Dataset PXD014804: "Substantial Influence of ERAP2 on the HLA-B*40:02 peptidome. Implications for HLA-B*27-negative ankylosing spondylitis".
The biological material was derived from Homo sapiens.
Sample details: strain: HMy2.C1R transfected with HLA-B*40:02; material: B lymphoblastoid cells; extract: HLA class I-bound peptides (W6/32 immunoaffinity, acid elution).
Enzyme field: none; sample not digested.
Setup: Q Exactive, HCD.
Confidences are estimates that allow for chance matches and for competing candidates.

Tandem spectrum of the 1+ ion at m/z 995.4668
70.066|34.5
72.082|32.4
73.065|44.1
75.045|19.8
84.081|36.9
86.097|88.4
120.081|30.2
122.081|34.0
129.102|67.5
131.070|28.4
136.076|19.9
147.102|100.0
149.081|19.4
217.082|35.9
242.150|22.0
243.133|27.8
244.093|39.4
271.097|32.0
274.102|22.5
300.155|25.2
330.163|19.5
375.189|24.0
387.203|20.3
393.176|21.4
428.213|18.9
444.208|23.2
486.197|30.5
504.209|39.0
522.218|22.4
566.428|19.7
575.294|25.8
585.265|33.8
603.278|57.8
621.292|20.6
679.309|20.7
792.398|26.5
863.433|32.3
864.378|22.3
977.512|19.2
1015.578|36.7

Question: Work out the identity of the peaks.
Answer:
ion	m/z
y3 +NEI	375.189
y5 +TV	575.294
b2 +SE	217.082
b3 +G	274.102
b5 +FT	522.218
b6 +V	621.292
b8 +NE	864.378
y2-H2O	243.133
b5-H2O	504.209
b6-H2O	603.278
TVNE internal	444.208
imm(V)	72.082
imm(L/I)	86.097
imm(F)	120.081

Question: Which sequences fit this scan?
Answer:
* SEGFTVNEI	almost certain, 99%

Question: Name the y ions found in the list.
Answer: y3 and y5.

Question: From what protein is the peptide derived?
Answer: Proteasomal ATPase-associated factor 1 (PAAF1, Q9BRP4), residues 54 to 62.